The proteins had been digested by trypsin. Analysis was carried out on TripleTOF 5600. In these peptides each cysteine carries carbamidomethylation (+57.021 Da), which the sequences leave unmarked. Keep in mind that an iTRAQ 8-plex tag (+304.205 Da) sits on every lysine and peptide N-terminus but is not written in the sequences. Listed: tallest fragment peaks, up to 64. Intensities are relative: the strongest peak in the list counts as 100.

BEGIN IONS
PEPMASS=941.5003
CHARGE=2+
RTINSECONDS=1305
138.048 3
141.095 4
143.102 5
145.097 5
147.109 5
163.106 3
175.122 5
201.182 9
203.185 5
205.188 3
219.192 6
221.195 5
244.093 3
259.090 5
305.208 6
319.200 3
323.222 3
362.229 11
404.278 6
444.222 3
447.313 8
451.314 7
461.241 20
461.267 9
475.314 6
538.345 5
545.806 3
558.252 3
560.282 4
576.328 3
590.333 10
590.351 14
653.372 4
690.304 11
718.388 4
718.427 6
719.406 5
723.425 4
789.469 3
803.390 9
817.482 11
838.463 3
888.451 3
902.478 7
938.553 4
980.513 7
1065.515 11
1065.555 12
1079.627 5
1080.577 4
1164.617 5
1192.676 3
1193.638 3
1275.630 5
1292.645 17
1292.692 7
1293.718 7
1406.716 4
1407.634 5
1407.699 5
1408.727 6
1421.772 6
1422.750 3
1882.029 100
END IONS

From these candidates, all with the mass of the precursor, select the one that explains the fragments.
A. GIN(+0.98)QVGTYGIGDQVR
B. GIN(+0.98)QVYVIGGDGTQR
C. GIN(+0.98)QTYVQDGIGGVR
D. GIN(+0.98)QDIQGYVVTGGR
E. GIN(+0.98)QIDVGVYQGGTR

(B)
How many b and y ions does each candidate match? 9 for A, 15 for B, 7 for C, 7 for D and 7 for E.

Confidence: secure
Interpreted peaks:
461.241  y4
1292.645  y12
590.351  b3
362.229  b1
817.482  b5
1065.515  y10
690.304  y7
803.390  y8
447.313  a2
902.478  y9
980.513  b6
1421.772  b11
305.208  cleaved tag
475.314  b2
1164.617  y11
175.122  y1
1275.630  y12-NH3
1407.699  y13
718.388  b4
789.469  a5
558.252  y5-H2O
1192.676  b8
444.222  y4-NH3